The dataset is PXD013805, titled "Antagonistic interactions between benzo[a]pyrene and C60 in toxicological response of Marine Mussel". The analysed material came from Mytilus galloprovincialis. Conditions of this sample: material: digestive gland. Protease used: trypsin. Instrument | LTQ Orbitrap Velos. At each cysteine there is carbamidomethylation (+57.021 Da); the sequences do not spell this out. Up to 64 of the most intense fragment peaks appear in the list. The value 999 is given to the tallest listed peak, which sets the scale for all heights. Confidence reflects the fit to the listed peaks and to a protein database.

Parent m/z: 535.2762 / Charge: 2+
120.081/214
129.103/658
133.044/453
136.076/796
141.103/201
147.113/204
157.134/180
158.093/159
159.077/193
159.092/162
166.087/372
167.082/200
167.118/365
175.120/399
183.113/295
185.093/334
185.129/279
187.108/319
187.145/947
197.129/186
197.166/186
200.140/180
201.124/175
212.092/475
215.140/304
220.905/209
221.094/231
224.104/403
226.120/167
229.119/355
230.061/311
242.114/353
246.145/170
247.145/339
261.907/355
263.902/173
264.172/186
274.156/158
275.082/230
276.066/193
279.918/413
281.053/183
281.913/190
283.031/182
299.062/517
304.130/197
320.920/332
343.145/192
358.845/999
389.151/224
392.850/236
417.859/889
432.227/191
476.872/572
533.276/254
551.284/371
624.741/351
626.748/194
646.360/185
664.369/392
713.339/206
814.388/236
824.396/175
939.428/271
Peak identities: {"immonium C(cam)": 133.044, "immonium Y": 136.076, "y2-NH3": 229.119, "y2": 246.145, "a2": 264.172, "b2-H2O": 274.156, "y3-NH3": 389.151, "b4-H2O": 432.227, "b5-H2O": 533.276, "b5": 551.284, "b6-H2O": 646.360, "b6": 664.369, "b7": 824.396}
Putative peptide: KYGTTLCNL
Reliability: leaning